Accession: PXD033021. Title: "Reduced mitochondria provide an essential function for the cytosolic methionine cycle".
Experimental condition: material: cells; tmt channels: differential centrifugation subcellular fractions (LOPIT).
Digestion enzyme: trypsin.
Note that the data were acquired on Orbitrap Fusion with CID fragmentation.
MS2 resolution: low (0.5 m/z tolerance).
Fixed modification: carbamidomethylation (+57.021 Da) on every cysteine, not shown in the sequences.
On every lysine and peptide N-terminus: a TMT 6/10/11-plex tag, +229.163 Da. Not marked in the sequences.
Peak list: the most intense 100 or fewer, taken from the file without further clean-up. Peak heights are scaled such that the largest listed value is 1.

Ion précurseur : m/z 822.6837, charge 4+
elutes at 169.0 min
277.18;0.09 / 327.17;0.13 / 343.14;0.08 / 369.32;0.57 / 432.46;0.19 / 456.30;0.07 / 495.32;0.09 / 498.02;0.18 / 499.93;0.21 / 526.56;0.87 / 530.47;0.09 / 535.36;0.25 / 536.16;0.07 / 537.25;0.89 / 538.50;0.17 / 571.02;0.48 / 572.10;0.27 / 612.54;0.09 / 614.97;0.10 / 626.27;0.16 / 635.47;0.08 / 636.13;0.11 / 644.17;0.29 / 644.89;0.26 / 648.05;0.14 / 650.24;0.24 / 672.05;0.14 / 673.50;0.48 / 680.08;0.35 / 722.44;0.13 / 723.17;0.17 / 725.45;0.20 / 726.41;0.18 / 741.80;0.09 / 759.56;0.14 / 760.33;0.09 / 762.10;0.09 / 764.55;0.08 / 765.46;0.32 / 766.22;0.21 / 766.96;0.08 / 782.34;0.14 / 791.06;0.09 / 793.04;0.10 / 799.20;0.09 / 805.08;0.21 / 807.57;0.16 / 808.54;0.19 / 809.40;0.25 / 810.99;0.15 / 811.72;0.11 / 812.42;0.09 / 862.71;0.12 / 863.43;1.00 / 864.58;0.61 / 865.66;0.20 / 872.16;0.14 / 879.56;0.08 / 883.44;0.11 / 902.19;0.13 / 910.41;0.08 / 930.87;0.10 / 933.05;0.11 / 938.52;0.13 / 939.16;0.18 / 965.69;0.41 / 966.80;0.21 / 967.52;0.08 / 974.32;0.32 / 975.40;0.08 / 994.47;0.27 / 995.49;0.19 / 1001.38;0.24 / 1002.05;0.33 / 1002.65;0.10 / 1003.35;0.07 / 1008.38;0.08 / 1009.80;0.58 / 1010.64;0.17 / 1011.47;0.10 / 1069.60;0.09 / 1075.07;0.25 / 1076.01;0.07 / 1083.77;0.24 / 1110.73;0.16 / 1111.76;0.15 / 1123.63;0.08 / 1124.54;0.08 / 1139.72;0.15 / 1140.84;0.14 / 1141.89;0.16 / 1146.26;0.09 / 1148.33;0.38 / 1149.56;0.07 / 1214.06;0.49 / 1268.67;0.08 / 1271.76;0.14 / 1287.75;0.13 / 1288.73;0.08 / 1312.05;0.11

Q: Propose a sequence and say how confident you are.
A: ILVGLGDTAAFAQQNFAAFEMPTQPAPPR 0.99

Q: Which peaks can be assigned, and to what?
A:
- 863.43: y8
- 537.25: y5
- 864.58: y8+i
- 1009.80: b18²⁺
- 369.32: y3
- 571.02: b10²⁺
- 965.69: y17²⁺
- 680.08: b12²⁺
- 974.32: b17²⁺
- 994.47: y9
- 725.45: b5
- 995.49: y9+i
- 938.52: b16²⁺
- 1287.75: b11
- 1312.05: b23²⁺
- 612.54: b4
- 1069.60: b9
- 1123.63: y10
- 764.55: b6-H2O
- 879.56: b7-H2O
- 343.14: b1
- 1288.73: b11+i
- 456.30: b2

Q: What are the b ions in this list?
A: b1, b2, b4, b5, b9, b10, b11, b12, b16, b17, b18 and b23.

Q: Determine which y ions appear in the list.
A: y3, y5, y8, y9, y10 and y17.

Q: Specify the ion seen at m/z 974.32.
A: mz=974.32; ion=b17²⁺; description=the first 17 residues (ILVGLGDTAAFAQQNFA), charge 2+